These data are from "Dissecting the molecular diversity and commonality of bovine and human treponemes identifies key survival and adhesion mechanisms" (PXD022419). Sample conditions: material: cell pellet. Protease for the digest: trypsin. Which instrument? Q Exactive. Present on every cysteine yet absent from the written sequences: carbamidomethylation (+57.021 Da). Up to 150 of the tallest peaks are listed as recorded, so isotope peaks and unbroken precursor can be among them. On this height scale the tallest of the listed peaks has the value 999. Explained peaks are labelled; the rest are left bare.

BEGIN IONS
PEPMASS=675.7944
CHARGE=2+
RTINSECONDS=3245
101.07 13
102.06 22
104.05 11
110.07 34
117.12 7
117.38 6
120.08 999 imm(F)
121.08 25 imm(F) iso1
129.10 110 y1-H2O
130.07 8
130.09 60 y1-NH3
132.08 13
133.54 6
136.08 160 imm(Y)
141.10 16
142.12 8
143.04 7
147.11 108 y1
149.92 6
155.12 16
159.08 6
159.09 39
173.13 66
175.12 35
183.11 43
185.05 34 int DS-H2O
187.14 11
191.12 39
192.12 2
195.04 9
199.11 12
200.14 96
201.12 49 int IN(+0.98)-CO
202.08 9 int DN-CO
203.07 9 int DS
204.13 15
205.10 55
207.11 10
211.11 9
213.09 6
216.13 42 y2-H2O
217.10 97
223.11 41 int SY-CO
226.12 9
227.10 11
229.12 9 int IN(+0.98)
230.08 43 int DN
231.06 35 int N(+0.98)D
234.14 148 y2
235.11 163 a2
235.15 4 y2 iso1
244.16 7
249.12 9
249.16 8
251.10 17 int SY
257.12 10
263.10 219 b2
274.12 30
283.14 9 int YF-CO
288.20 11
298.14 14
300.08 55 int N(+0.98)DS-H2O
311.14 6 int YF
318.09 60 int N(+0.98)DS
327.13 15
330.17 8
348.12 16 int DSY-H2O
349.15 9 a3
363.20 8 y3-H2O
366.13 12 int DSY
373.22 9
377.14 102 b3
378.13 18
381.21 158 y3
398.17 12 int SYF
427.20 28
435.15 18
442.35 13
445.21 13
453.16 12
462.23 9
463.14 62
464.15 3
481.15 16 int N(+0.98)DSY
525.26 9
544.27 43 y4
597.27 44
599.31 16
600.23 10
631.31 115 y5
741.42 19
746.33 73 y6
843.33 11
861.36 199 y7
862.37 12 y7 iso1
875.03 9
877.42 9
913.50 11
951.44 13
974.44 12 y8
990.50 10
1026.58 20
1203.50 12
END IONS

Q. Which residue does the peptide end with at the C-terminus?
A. Residue: lysine (K).

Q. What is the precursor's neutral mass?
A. 1349.574 Da, which is the difference m/z − 1.00728 multiplied by 2.

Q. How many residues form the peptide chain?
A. Number of residues: 11.

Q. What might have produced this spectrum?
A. FDNIN(+0.98)DSYFSK
Estimated confidence: 99%